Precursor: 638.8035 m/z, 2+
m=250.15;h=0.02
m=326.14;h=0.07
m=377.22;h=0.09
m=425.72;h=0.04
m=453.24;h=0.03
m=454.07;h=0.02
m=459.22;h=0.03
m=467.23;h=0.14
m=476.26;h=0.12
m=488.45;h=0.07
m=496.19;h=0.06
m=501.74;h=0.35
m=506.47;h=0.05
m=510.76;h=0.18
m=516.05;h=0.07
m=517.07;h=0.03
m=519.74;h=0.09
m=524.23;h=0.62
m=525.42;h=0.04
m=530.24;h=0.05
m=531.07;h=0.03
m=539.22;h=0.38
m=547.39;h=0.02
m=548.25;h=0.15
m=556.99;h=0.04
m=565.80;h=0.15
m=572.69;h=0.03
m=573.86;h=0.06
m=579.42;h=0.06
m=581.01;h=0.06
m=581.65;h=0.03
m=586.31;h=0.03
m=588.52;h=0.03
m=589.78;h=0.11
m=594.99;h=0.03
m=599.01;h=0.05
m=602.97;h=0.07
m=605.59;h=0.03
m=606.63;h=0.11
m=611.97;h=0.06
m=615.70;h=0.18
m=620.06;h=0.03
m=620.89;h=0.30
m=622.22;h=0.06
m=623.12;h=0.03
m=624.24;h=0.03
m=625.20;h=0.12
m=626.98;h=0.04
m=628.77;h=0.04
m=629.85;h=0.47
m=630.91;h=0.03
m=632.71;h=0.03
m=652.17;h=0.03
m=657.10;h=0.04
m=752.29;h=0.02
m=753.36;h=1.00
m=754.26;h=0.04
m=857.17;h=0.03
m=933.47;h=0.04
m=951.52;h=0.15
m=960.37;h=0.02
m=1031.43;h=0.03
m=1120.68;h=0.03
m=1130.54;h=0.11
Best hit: [+229.1629]-HEEQPTSGY (prob. 99%)
Mods: a TMT 6/10/11-plex tag on the N-terminus | Chemical formula: C52[13C]4H82N13[15N]O20 | Monoisotopic mass: 1275.5934 Da | Mass error: -0.8 ppm | Bond coverage: 6 of 8 | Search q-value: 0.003 | Species: Rattus norvegicus | Precursor neutral mass: 1275.592 Da | Residues whose order the peaks leave open: H1-E2, P5-T6
Assignments:
* 326.14 = y3
* 377.22 = b4(2+)
* 467.23 = b6-18(2+)
* 476.26 = b6(2+)
* 496.19 = b2
* 510.76 = b7-18(2+)
* 519.74 = b7(2+)
* 524.23 = y5
* 525.42 = y5 iso1
* 548.25 = b8(2+)
* 625.20 = b3
* 629.85 = p-18(2+)
* 753.36 = b4
* 754.26 = b4 iso1
* 933.47 = b6-18
* 951.52 = b6

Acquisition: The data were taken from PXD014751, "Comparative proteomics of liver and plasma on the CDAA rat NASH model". Sample source (organism): Rattus norvegicus. The sample: strain: Han Wistar (RjHan:WI); time: 12 weeks on diet; diet: CDAA and CSAA animals mixed in one TMT plex. The digestion used trypsin. The measurements used Orbitrap Fusion Lumos as the mass spectrometer and CID for fragmentation. The fragment scans are low resolution (about ±0.5 m/z).